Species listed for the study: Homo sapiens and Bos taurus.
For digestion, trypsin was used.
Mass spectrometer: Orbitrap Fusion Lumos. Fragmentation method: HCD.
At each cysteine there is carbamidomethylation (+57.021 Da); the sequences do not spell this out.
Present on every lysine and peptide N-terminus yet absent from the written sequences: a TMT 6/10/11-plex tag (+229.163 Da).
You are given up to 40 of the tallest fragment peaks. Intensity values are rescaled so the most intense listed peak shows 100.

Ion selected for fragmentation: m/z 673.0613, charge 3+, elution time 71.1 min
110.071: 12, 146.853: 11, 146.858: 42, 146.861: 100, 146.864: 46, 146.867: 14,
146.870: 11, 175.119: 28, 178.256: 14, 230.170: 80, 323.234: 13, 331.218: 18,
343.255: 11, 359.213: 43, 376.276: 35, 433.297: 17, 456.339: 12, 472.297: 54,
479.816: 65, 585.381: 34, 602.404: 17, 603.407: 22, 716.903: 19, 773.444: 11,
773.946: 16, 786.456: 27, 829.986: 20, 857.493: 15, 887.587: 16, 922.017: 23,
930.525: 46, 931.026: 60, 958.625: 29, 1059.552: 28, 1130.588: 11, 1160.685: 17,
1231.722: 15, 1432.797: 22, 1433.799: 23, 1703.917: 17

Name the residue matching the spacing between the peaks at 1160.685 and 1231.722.
The observed gap, 71.037, agrees with the residue mass of alanine (A), 71.037.

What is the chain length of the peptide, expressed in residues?
14 residues.

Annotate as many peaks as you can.
* 230.170 = whole tag
* 479.816 = y6++
* 472.297 = b2
* 359.213 = b1
* 585.381 = b3
* 958.625 = y6
* 1059.552 = b8
* 175.119 = y1
* 786.456 = b5
* 1433.799 = y11 13C
* 1432.797 = y11
* 829.986 = y13++
* 716.903 = y11++
* 331.218 = a1
* 1160.685 = y8
* 887.587 = y5
* 773.946 = y12++ 13C
* 857.493 = b6
* 1231.722 = y9
* 323.234 = y3++
* 1130.588 = b9
* 773.444 = y12++

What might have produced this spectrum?
ELISNASDALEKLR (99%)

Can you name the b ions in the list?
b1, b2, b3, b5, b6, b8 and b9.

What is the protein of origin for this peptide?
Heat shock protein 75 kDa, mitochondrial (TRAP1, Q12931, Homo sapiens), residues 115 to 128 (not unique: other genes encoding it, 1).